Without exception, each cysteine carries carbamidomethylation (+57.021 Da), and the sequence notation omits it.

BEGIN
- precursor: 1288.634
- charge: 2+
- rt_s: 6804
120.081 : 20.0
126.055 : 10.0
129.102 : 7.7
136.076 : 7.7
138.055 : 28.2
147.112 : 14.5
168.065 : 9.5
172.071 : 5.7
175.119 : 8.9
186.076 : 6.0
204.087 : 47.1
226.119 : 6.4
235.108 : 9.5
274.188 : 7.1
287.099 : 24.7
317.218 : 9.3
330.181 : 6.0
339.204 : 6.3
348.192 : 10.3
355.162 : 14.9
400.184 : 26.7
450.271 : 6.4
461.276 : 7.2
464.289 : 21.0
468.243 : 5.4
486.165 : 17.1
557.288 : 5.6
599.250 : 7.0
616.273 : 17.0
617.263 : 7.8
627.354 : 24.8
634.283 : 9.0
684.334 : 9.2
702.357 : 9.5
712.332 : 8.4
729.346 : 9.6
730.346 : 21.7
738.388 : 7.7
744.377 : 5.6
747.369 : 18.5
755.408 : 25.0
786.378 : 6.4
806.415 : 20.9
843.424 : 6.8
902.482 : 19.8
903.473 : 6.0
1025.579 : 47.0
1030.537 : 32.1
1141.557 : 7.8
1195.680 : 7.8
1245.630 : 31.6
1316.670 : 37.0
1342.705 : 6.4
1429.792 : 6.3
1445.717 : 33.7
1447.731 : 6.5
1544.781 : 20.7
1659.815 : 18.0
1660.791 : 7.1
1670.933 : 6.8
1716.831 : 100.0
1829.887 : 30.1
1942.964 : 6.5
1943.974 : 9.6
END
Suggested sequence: GNDISFLIGDVEASQGAFQYFGLK (prob. 99%)
PTMs: none
Formula: C118H174N28O37
Monoisotopic mass: 2575.2595 Da
Explained intensity: 66%
Bonds covered: 18 of 23
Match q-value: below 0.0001
Residues whose order the peaks leave open: G1-N2, S5-F6, S14-Q15, G16-A17, G22-L23
Fragment annotation:
120.08 F immonium
129.10 y1-18
136.08 Y immonium
147.11 y1
172.07 b2
235.11 int SF
287.10 b3
317.22 y3
330.18 int ISF-18
348.19 int ISF
400.18 b4
461.28 int ISFL
464.29 y4
616.27 b6-18
617.26 b6-17
627.35 y5
634.28 b6
729.35 b7-18
730.35 b7-17
738.39 y6-17
747.37 b7
755.41 y6
843.42 b8-17
902.48 y7
1030.54 y9
1141.56 y10-17
1245.63 y11
1316.67 y12
1445.72 y13
1544.78 y14
1659.82 y15
1716.83 y16
1829.89 y17
1942.96 y18
1943.97 y18 iso1

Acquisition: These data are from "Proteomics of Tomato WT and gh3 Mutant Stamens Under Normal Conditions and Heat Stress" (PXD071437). The sample was taken from Solanum lycopersicum. Conditions of this sample: strain: Micro-Tom; material: stamens from 10 mm floral buds. Protease: trypsin. Instrument: Q Exactive.